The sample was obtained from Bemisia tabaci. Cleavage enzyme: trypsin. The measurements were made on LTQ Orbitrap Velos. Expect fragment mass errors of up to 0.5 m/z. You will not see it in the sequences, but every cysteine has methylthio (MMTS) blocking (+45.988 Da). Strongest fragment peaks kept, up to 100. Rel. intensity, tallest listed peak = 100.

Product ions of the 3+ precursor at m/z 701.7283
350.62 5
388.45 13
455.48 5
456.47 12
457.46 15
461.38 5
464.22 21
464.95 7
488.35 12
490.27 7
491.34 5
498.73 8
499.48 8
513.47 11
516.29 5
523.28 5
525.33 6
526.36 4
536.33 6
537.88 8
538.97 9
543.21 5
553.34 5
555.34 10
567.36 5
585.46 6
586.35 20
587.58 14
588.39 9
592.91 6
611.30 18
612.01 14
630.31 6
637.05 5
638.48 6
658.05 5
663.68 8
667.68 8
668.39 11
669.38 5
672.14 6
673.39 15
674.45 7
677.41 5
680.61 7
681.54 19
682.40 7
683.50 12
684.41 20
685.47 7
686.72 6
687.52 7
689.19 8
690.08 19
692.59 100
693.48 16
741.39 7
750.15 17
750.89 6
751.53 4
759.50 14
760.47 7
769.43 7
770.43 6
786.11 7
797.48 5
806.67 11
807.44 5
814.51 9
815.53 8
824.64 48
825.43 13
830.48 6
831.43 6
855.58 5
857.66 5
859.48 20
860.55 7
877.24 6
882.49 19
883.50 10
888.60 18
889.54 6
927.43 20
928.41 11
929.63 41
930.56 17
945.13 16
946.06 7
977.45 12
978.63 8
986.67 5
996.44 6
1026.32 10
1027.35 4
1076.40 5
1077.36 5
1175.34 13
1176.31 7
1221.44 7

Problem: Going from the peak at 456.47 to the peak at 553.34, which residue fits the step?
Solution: The gap equals 96.87 and corresponds to proline (P), which has a residue mass of 97.05.

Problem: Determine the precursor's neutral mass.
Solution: 2102.163 Da, from (m/z − 1.00728) × 3.

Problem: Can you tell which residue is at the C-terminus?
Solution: It is lysine (K).

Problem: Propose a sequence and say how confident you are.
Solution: TLIKPSELPFYDPVKEVK (very high)

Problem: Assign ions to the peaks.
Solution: {"456.47": "b4", "553.34": "b5", "611.30": "y10(2+)", "769.43": "b7", "814.51": "y7", "824.64": "y14(2+)", "882.49": "b8", "883.50": "b8+i", "888.60": "y15(2+)", "929.63": "b16(2+)", "945.13": "y16(2+)", "977.45": "y8", "978.63": "y8+i"}

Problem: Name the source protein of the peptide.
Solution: MICOS complex subunit (BEMITA_LOCUS12286, A0A9P0F8M8), residues 46 to 63.